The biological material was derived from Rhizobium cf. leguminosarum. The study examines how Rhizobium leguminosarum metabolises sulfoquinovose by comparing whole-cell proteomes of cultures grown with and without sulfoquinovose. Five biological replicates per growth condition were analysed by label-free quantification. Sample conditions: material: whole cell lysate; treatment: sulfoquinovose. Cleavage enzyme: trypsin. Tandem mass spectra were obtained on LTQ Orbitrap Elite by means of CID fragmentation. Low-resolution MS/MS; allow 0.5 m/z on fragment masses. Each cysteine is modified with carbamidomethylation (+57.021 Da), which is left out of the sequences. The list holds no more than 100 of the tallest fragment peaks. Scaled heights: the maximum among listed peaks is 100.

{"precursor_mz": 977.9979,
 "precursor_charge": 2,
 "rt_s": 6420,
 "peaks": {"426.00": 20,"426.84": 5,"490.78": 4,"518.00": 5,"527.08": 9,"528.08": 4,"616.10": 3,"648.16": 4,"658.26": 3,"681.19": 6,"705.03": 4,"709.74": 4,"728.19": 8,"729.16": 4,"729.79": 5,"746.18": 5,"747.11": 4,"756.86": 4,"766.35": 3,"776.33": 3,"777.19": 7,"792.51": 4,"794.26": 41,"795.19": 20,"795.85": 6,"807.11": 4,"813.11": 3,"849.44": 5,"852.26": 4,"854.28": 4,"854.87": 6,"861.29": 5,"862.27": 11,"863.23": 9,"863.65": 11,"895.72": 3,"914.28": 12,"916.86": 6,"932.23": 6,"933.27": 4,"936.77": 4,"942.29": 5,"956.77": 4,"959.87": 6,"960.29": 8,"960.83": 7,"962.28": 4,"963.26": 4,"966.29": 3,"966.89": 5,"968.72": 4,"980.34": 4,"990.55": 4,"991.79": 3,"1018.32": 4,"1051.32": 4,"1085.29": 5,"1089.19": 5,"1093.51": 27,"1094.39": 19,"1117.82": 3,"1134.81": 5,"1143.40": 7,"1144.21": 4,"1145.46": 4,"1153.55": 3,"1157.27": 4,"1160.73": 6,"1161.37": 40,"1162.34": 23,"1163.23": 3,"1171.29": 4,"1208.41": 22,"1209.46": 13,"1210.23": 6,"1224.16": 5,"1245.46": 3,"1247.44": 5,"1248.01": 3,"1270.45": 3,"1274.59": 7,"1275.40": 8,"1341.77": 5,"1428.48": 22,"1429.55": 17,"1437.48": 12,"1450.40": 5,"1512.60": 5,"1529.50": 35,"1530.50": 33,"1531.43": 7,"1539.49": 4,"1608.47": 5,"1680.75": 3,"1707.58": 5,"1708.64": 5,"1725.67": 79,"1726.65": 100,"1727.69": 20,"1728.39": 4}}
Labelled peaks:
1726.65 b14+i
1725.67 b14
794.26 b6
1161.37 y10
1529.50 b12
1530.50 b12+i
1093.51 b8
1162.34 y10+i
1428.48 b11
1208.41 b9
795.19 b6+i
426.00 y4
1094.39 b8+i
1429.55 b11+i
1209.46 b9+i
1437.48 y12
862.27 y8
527.08 y5
1143.40 y10-H2O
777.19 b6-NH3
681.19 b5
1512.60 b12-NH3
1707.58 b14-H2O
1247.44 b10-H2O
426.84 y4+i
518.00 b4
980.34 b7
963.26 b7-NH3
1144.21 y10-H2O+i
962.28 b7-H2O
747.11 y7
Best candidate: FKLEYIWLDGYTPVPN, probability 99%
Modifications: none
Chemical formula: C96H135N19O25
Monoisotopic mass: 1953.9877 Da
Precursor mass error: -3.3 ppm
Matched intensity: 64%
Bond coverage: 9 of 15
Precursor neutral mass: 1953.981 Da
Order not shown by the fragments: F1-E4, G10-Y11, P13-V14, P15-N16